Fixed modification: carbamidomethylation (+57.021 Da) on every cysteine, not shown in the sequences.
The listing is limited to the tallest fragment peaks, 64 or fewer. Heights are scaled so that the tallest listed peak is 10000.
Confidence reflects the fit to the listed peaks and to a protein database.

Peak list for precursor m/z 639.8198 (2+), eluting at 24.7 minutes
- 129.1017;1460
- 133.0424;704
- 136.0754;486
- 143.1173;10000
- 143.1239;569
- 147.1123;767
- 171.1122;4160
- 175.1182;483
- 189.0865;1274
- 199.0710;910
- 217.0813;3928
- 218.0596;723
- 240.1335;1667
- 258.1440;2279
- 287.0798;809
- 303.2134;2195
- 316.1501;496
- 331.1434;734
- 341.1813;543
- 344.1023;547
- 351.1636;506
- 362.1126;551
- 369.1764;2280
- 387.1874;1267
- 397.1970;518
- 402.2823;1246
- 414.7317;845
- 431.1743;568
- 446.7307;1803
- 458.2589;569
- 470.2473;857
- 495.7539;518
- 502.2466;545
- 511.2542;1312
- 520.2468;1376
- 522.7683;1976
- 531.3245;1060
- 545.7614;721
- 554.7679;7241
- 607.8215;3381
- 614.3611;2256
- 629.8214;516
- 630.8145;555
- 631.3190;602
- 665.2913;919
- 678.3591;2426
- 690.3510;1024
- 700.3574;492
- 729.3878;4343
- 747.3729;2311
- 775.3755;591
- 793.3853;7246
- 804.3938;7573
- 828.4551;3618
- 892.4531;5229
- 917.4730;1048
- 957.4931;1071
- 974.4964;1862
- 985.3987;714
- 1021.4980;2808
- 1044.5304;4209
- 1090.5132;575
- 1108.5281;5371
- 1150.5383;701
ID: GLSEVDM(ox)EVRK
Assignment confidence: very high
Could also be: none
Monoisotopic mass: 1277.6286 Da
Precursor mass error: -2.7 ppm
Share of listed intensity explained: 78%
Cleavages seen: 9 of 10
From protein: DUF4393 domain-containing protein (Fjoh_3573, A5FDZ0)
Residues: 76-86
Taxon: Flavobacterium johnsoniae
Precursor neutral mass: 1277.625 Da
Peak annotations: [(129.1017, "y1-H2O+"), (143.1173, "a2+"), (147.1123, "y1+"), (171.1122, "b2+"), (189.0865, "int(SE-CO)"), (199.0710, "int(SE-H2O)"), (217.0813, "int(SE)"), (240.1335, "b3-H2O+"), (258.1440, "b3+"), (303.2134, "y2+"), (316.1501, "int(SEV)"), (369.1764, "b4-H2O+"), (387.1874, "b4+"), (397.1970, "y6++"), (402.2823, "y3+"), (414.7317, "y7-CH4SO++"), (431.1743, "int(SEVD)"), (446.7307, "y7++"), (502.2466, "y8-H2O++"), (511.2542, "y8++"), (522.7683, "y9-CH4SO++"), (531.3245, "y4+"), (545.7614, "y9-H2O++"), (554.7679, "y9++"), (607.8215, "precursor-CH4SO++"), (614.3611, "y5-CH4SO+"), (630.8145, "precursor-H2O++"), (631.3190, "precursor-H2O++ isotope"), (678.3591, "y5+"), (729.3878, "y6-CH4SO+"), (775.3755, "y6-H2O+"), (793.3853, "y6+"), (828.4551, "y7-CH4SO+"), (892.4531, "y7+"), (957.4931, "y8-CH4SO+"), (1021.4980, "y8+"), (1044.5304, "y9-CH4SO+"), (1090.5132, "y9-H2O+"), (1108.5281, "y9+")]
Likely co-fragmented peptide: GSCGIGGGIGGGSSR, charge 2, m/z 639.79; its peaks: y1+ 175.1182, b4+ 362.1126, y6+ 520.2468, y8+ 690.3510, y9+ 747.3729, y10+ 804.3938, y11+ 917.4730, y12+ 974.4964

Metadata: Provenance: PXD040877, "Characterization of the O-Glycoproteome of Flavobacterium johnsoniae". The sample was prepared from Flavobacterium johnsoniae UW101. Sample conditions: strain: UW101; extract: SDS-PAGE gel bands, trypsin digest. Digestion protease: trypsin. Data were collected on Orbitrap Fusion Lumos.